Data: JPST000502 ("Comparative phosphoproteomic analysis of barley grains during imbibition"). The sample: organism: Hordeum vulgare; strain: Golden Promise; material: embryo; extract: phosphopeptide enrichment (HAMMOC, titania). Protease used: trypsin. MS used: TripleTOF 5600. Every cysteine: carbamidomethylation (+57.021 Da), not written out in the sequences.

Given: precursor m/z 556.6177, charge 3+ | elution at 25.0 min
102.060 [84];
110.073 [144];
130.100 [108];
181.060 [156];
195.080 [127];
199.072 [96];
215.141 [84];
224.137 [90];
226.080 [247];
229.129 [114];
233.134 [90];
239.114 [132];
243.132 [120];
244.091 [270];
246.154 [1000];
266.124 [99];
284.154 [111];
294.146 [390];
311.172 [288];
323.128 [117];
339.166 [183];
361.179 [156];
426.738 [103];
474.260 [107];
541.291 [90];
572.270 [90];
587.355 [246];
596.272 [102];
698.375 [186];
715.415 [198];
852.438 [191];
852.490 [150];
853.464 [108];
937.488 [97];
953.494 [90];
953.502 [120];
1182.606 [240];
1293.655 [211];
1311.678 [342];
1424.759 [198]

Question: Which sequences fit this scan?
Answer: ENIETQTHQLIDAR (confident)

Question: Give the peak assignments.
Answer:
110.073,H immonium
226.080,b2-H2O
229.129,y2-NH3
239.114,internal TH
243.132,internal IE
244.091,b2
246.154,y2
266.124,internal HQ
339.166,b3-H2O
361.179,y3
426.738,y7^2+
474.260,y4
541.291,y9^2+
587.355,y5
698.375,y6-NH3
715.415,y6
953.502,y8
1182.606,y10
1293.655,y11-H2O
1311.678,y11
1424.759,y12

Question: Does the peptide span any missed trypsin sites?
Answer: Missed cleavages: none.

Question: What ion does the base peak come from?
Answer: That's y2 at m/z 246.154, in other words the last 2 residues (AR), charge 1+.

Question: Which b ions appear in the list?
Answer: b2.